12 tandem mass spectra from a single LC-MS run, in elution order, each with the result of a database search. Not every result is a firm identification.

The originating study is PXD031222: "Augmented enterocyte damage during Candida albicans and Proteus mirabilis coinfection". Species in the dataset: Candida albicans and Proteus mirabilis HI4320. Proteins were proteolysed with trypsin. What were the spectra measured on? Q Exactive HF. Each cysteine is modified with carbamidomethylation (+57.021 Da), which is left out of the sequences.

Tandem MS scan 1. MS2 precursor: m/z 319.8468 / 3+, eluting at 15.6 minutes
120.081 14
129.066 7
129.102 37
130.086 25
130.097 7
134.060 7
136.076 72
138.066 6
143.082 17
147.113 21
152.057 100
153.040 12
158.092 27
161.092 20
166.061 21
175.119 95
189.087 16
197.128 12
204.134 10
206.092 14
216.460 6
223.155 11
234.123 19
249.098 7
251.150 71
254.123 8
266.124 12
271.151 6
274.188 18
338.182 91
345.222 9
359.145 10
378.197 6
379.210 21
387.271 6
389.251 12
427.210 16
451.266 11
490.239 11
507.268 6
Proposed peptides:
- IHQQIYR [almost certain]
Modifications: none; Calculated monoisotopic mass: 956.5192 Da; Bonds covered: 5 of 6
Fragment annotation:
y1: 175.119
y2: 338.182
y3: 451.266
b2: 251.150
b3: 379.210
b4: 507.268
y1-NH3: 158.092
b4-NH3: 490.239
a2: 223.155
HQ internal: 266.124
Imm-Y: 136.076

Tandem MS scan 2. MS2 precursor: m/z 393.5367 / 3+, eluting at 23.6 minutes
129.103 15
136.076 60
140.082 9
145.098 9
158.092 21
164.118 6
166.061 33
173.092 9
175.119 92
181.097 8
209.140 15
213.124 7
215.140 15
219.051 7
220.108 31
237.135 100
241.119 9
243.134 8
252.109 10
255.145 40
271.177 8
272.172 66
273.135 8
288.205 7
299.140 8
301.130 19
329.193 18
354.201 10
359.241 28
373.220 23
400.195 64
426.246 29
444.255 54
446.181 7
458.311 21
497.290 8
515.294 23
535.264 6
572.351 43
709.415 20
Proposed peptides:
- VHYYTAATPR [almost certain]
Modifications: none; Calculated monoisotopic mass: 1177.5880 Da; Bonds covered: 7 of 9
Fragment annotation:
y1: 175.119
y2: 272.172
y3: 373.220
y4: 444.255
y5: 515.294
b2: 237.135
b3: 400.195
y1-NH3: 158.092
y2-NH3: 255.145
y4-H2O: 426.246
a2: 209.140
TA-CO internal: 145.098
TA internal: 173.092
HY-CO internal: 273.135
HY internal: 301.130
Imm-Y: 136.076
Looks chimeric with: KELVHNVALR/3 at m/z 393.57, with y2 288.205, y3 359.241, y4 458.311, y5 572.351, y6 709.415

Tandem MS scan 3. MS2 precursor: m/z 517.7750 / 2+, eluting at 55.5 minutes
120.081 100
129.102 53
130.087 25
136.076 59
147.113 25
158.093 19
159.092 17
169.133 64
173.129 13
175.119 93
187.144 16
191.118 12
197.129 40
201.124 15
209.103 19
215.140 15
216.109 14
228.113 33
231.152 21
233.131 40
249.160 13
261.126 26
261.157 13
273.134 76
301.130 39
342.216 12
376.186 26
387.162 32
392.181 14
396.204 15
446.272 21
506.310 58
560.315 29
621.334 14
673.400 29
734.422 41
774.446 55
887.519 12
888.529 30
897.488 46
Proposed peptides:
- HYIDFIAR [almost certain]
Modifications: none; Calculated monoisotopic mass: 1033.5345 Da; Bonds covered: 5 of 7
Fragment annotation:
y1: 175.119
y4: 506.310
y5: 621.334
y6: 734.422
y7: 897.488
b2: 301.130
y1-NH3: 158.093
y3-NH3: 342.216
b3-H2O: 396.204
a2: 273.134
IDF internal: 376.186
YID internal: 392.181
Imm-F: 120.081
Imm-Y: 136.076

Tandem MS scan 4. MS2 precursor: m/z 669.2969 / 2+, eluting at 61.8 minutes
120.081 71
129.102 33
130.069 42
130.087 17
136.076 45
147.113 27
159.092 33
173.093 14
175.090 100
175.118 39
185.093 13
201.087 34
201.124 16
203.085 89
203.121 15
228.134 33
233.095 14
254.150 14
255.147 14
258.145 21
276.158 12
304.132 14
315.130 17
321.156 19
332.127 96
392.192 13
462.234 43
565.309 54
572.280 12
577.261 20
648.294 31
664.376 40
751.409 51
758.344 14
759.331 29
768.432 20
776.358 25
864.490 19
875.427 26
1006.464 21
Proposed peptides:
- MAEMVQADWEK [almost certain]
Modifications: none; Calculated monoisotopic mass: 1336.5792 Da; Bonds covered: 9 of 10
Fragment annotation:
y1: 147.113
y2: 276.158
y3: 462.234
y4: 577.261
y5: 648.294
y6: 776.358
y7: 875.427
y8: 1006.464
b2: 203.085
b3: 332.127
y1-H2O: 129.102
y1-NH3: 130.087
y2-H2O: 258.145
y6-H2O: 758.344
y6-NH3: 759.331
a2: 175.090
a3: 304.132
AE-CO internal: 173.093
AE internal: 201.087
VQ internal: 228.134
QAD internal: 315.130
Imm-W: 159.092
Looks chimeric with: GTLNARPDNGM[+15.9949]LSVGVAYR/3 at m/z 669.67, with y1 175.118, y5 565.309, y6 664.376, y7 751.409, y8 864.490

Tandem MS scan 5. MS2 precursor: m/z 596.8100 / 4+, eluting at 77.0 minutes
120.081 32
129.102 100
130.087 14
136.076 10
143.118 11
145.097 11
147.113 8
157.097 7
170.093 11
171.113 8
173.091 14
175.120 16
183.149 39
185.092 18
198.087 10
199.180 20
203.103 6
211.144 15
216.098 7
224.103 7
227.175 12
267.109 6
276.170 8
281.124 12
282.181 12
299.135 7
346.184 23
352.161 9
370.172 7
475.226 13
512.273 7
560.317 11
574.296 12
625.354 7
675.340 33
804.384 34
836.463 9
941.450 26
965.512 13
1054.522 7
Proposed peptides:
- GGTTAVGFKPIATELHETVEGNR [highly likely]
Modifications: none; Calculated monoisotopic mass: 2383.2132 Da; Bonds covered: 9 of 22
Fragment annotation:
y1: 175.120
y3: 346.184
y4: 475.226
y5: 574.296
y6: 675.340
y7: 804.384
y8: 941.450
y9: 1054.522
b3: 216.098
b3-H2O: 198.087
b4-H2O: 299.135
b5-H2O: 370.172
PIA internal: 282.181
PIATE internal: 512.273
PIATEL internal: 625.354
Imm-F: 120.081

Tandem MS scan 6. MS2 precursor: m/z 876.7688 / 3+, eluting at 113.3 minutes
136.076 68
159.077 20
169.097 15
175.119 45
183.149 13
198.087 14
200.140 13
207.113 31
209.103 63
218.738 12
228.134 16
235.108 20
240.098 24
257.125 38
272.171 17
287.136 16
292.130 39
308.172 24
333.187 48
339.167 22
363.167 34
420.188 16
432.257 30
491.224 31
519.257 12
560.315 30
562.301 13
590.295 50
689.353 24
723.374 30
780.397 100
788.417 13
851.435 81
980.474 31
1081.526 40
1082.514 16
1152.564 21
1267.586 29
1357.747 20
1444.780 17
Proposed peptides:
- AYQQVVVSAQSSLDATEAGYQVGTR [almost certain]
Modifications: none; Calculated monoisotopic mass: 2627.2827 Da; Bonds covered: 16 of 24
Fragment annotation:
y1: 175.119
y3: 333.187
y4: 432.257
y5: 560.315
y6: 723.374
y7: 780.397
y8: 851.435
y9: 980.474
y10: 1081.526
y11: 1152.564
y12: 1267.586
b2: 235.108
b3: 363.167
b4: 491.224
b5: 590.295
b6: 689.353
a2: 207.113
a5: 562.301
SA internal: 159.077
QV-CO internal: 200.140
QV internal: 228.134
QQ internal: 257.125
SAQ internal: 287.136
YQ internal: 292.130
YQQ internal: 420.188
YQQV internal: 519.257
Imm-Y: 136.076

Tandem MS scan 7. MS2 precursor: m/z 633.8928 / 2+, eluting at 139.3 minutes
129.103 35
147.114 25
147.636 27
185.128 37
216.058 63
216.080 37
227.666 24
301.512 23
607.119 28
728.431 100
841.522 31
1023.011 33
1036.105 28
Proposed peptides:
- LAQILPELLTR [highly likely]
Modifications: none; Calculated monoisotopic mass: 1265.7707 Da; Bonds covered: 3 of 10
Fragment annotation:
y6: 728.431
y7: 841.522
b2: 185.128

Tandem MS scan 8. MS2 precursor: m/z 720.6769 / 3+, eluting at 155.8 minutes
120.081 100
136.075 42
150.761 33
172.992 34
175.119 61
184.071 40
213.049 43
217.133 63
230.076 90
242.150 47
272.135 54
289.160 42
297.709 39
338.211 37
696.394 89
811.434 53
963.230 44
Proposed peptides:
- NDDNPFITDRFEFFIGGR [about even]
Fragment annotation:
y1: 175.119
y3: 289.160
y6: 696.394
b2: 230.076
y3-NH3: 272.135
b2-NH3: 213.049
Imm-F: 120.081

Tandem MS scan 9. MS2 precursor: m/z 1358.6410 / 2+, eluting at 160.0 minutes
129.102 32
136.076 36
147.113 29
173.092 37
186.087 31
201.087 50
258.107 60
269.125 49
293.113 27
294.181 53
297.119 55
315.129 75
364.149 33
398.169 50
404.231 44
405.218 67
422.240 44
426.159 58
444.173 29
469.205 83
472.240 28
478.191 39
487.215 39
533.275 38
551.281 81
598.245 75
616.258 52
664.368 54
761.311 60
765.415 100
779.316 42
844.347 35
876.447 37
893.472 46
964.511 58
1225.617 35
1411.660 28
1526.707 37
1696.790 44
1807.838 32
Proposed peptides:
- TAEGGAEYIQGIDADNFAQTLEQFK [almost certain]
Modifications: none; Calculated monoisotopic mass: 2715.2664 Da; Bonds covered: 14 of 24
Fragment annotation:
y1: 147.113
y2: 294.181
y3: 422.240
y4: 551.281
y5: 664.368
y6: 765.415
y7: 893.472
y8: 964.511
y10: 1225.617
y13: 1526.707
b2: 173.092
b6: 487.215
b7: 616.258
b8: 779.316
y1-H2O: 129.102
y3-H2O: 404.231
y3-NH3: 405.218
y4-H2O: 533.275
y7-NH3: 876.447
y16-NH3: 1807.838
b5-H2O: 398.169
b6-H2O: 469.205
b7-H2O: 598.245
b8-H2O: 761.311
QG internal: 186.087
AE internal: 201.087
EQ internal: 258.107
EY internal: 293.113
AEGG internal: 315.129
AEY internal: 364.149
QTLE internal: 472.240
Imm-Y: 136.076

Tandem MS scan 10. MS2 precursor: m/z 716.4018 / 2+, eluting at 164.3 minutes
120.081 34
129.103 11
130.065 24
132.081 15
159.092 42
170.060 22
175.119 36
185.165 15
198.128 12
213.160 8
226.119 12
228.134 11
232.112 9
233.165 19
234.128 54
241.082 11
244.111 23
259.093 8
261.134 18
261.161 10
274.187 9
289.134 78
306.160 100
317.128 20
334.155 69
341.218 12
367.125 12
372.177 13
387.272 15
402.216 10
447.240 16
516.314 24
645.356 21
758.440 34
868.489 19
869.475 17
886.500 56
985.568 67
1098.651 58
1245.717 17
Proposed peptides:
- WFLVQIEEIVR [almost certain]
Modifications: none; Calculated monoisotopic mass: 1430.7922 Da; Bonds covered: 10 of 10
Fragment annotation:
y1: 175.119
y2: 274.187
y3: 387.272
y4: 516.314
y5: 645.356
y6: 758.440
y7: 886.500
y8: 985.568
y9: 1098.651
y10: 1245.717
b2: 334.155
b3: 447.240
y7-H2O: 868.489
y7-NH3: 869.475
a2: 306.160
LV-CO internal: 185.165
LV internal: 213.160
VQ internal: 228.134
FL-CO internal: 233.165
EE-H2O internal: 241.082
EE internal: 259.093
FL internal: 261.161
LVQ internal: 341.218
IEE internal: 372.177
Imm-F: 120.081
Imm-W: 159.092

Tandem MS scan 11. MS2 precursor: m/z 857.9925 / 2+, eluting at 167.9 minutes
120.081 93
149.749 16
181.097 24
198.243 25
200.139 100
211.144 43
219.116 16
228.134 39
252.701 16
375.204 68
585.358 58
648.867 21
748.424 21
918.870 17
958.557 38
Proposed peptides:
- NLFAPTLPLYPLLDK [highly likely]
Modifications: none; Calculated monoisotopic mass: 1713.9705 Da; Bonds covered: 5 of 14
Fragment annotation:
y5: 585.358
y6: 748.424
y8: 958.557
b2: 228.134
b3: 375.204
a2: 200.139
LP internal: 211.144
Imm-F: 120.081

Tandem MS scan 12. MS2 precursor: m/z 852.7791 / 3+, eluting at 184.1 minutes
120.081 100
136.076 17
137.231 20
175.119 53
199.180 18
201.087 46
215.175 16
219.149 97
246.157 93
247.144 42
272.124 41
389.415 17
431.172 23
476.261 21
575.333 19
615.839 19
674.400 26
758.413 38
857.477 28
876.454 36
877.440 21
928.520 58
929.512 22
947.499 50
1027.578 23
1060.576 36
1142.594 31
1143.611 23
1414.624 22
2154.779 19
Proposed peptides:
- AEAVANDEIIDEIILASDVVMVAR [highly likely]
Modifications: none; Calculated monoisotopic mass: 2555.3153 Da; Bonds covered: 10 of 23
Fragment annotation:
y1: 175.119
y2: 246.157
y4: 476.261
y5: 575.333
y6: 674.400
y8: 876.454
y9: 947.499
y10: 1060.576
b2: 201.087
b3: 272.124